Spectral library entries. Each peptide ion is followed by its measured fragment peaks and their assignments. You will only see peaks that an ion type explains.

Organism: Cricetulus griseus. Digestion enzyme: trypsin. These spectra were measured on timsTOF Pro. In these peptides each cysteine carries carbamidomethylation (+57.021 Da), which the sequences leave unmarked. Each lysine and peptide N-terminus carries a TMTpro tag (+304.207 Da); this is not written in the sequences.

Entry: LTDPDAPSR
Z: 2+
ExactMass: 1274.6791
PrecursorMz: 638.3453
mz_array: [175.1190, 245.1240, 305.2150, 342.1780, 359.2060, 413.2130, 430.2400, 519.3400, 624.3100, 625.2960, 634.3730, 642.3190, 757.3460, 846.4530, 858.3870, 1275.6851]
intensity_array: [25, 4, 3, 11, 5, 6, 57, 2, 2, 4, 39, 100, 4, 23, 4, 75]
ann: ["y1", "y2-NH3", "tag ion", "y3-NH3", "y3", "y4-NH3", "y4", "b2", "y6-H2O", "y6-NH3", "b3", "y6", "y7", "b5", "y8", "precursor"]
Probability: 0.99

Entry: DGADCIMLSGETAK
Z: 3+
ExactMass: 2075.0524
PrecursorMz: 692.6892
mz_array: [104.0530, 451.3190, 522.3520, 548.3000, 623.4000, 663.3300, 752.4400, 823.3550, 896.4940, 908.4410, 936.4470, 1067.4730]
intensity_array: [12, 61, 26, 20, 39, 100, 14, 94, 25, 24, 61, 13]
ann: ["immonium M", "y1", "y2", "b3", "y3", "b4", "y4", "b5", "y6", "a6", "b6", "b7"]
Probability: 0.99

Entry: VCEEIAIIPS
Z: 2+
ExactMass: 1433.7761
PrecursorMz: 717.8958
mz_array: [102.0560, 203.1040, 404.2850, 564.3130, 665.3650, 693.3550, 794.4030, 822.3990, 935.4870, 978.5220, 1006.5240, 1119.6000]
intensity_array: [10, 20, 12, 13, 3, 27, 8, 100, 29, 1, 45, 11]
ann: ["immonium E", "y2", "b1", "b2", "a3", "b3", "a4", "b4", "b5", "a6", "b6", "b7"]
Probability: 0.99

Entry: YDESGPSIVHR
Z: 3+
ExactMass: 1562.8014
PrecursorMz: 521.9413
mz_array: [110.0720, 136.0740, 175.1210, 295.1530, 305.2140, 312.1800, 411.2460, 440.2820, 468.2780, 524.3310, 583.3040, 594.3330, 611.3600, 684.3550, 708.4170, 712.3410, 765.4430, 799.3710, 838.3800, 852.4680]
intensity_array: [100, 34, 23, 13, 4, 5, 6, 6, 11, 5, 30, 3, 25, 6, 25, 10, 6, 6, 2, 2]
ann: ["immonium H", "immonium Y", "y1", "y2-NH3", "tag ion", "y2", "y3", "a1", "b1", "y4", "b2", "y5-NH3", "y5", "a3", "y6", "b3", "y7", "b4", "b5-H2O", "y8"]
Probability: 0.99